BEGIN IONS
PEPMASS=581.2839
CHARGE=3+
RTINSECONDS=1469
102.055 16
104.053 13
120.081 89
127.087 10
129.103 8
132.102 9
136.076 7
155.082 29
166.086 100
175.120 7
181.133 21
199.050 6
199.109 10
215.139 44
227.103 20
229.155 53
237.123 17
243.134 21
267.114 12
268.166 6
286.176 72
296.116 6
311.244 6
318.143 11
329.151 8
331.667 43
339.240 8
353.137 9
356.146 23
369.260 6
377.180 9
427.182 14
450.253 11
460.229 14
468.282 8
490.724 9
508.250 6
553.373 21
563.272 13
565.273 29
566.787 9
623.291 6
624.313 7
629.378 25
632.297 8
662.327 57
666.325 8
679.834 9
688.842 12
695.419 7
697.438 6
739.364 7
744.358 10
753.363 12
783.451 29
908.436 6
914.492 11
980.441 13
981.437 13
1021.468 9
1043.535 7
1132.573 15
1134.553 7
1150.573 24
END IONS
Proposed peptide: EILEGKHDDLPEEAF
ID confidence: favoured, 75%
Other possibilities: something else - outside chance, 25%
Observed mass: 1740.830 Da
Annotation: 102.055 -> a1; 120.081 -> immonium F; 166.086 -> y1; 215.139 -> a2; 237.123 -> y2; 243.134 -> b2; 356.146 -> PEE internal; 427.182 -> PEEA internal; 566.787 -> b10-18^2; 624.313 -> b11^2; 679.834 -> b12-18^2; 688.842 -> b12^2; 744.358 -> b13-18^2; 753.363 -> b13^2; 1132.573 -> b10-18; 1150.573 -> b10

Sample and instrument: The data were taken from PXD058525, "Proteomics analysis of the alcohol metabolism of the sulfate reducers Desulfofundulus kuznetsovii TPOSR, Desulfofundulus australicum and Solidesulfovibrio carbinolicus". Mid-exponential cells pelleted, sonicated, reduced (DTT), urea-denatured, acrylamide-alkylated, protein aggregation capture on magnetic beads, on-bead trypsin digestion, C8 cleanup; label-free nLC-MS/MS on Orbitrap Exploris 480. Conditions of this sample: organism: Desulfofundulus kuznetsovii; strain: TPOSR; material: cells; genotype: wild type; treatment: electron donor: butanol; dose: 5 mM; medium: sulfate basal medium with cobalt and vitamin B12; time: mid-exponential phase; setting: 55 °C. The proteins had been digested by trypsin. The measurements used Orbitrap Exploris 480 as the mass spectrometer and HCD for fragmentation.